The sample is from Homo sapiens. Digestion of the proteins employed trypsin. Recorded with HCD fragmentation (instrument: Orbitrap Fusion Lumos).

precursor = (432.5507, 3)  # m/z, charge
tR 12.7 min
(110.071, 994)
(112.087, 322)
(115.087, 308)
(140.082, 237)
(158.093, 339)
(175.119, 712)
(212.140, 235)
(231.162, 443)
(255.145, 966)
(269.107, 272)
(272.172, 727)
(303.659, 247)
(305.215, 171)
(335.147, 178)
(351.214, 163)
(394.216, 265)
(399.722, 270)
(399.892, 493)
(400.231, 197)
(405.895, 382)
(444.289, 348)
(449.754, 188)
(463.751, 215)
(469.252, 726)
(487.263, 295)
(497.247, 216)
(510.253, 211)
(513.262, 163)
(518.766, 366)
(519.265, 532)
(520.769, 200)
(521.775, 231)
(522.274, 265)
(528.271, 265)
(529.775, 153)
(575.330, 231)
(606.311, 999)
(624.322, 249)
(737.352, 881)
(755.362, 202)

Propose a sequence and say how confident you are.
[TMTpro]-RMHS[Phospho]QPR
Probability correct: 99%

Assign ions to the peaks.
110.07: imm. H | 112.09: imm. R-NH3 | 158.09: y1-NH3+ | 175.12: y1+ | 231.16: b1++ | 255.15: y2-NH3+ | 269.11: int(MH) | 272.17: y2+ | 303.66: y5-H3PO4++ | 305.22: whole tag | 399.72: b4-H3PO4++ | 399.89: prec-H3PO4+++ | 400.23: y3+ | 463.75: b5-H3PO4++ | 469.25: y4-H3PO4+ | 575.33: b2-NH3+ | 606.31: y5-H3PO4+ | 737.35: y6-H3PO4+

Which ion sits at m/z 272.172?
The ion at m/z 272.172 is y2+, corresponding to the last 2 residues (PR), charge 1+.

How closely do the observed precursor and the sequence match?
Expected m/z 432.5503; deviation +1.0 ppm.

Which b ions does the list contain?
b1.